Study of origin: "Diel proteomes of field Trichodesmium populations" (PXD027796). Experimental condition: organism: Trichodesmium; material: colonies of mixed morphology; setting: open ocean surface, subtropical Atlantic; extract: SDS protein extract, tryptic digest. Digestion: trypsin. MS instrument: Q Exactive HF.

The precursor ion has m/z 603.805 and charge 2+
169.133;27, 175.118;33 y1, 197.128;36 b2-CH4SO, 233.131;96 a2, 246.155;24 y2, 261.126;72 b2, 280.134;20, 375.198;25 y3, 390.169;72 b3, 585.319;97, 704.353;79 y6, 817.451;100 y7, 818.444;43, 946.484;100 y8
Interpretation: M(ox)LEISLEEAR
Assignment confidence: confident, 99%
Modifications: oxidation on M1
Theoretical neutral mass: 1205.5962 Da
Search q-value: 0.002
Neutral mass: 1205.595 Da